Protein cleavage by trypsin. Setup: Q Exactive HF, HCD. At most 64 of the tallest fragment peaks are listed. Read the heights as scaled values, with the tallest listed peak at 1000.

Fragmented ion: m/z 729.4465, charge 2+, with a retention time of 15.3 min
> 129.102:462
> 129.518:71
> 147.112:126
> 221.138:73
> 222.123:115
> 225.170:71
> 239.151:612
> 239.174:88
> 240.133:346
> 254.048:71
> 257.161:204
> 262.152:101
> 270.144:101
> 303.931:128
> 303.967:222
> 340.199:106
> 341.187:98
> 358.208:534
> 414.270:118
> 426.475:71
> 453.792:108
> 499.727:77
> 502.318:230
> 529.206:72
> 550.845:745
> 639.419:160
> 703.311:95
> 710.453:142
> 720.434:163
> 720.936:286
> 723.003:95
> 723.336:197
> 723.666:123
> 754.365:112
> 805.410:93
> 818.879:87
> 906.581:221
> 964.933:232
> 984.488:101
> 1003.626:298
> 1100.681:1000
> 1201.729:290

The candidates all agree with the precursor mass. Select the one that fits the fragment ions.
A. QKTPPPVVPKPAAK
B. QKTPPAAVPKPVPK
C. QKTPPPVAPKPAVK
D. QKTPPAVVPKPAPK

The answer is C, QKTPPPVAPKPAVK. Matched b and y ions stand at 11 for A, 10 for B, 13 for C and 10 for D.

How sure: 0.99
Marked peaks: [(1100.681, "y11+"), (550.845, "y11++"), (239.151, "b2-H2O+"), (358.208, "b3+"), (129.102, "y1-H2O+"), (240.133, "b2-NH3+"), (1003.626, "y10+"), (1201.729, "y12+"), (720.936, "prec-NH3++"), (502.318, "y10++"), (906.581, "y9+"), (257.161, "b2+"), (720.434, "prec-H2O++"), (639.419, "y6+"), (710.453, "y7+"), (147.112, "y1+"), (414.270, "y4+"), (453.792, "y9++"), (340.199, "b3-H2O+")]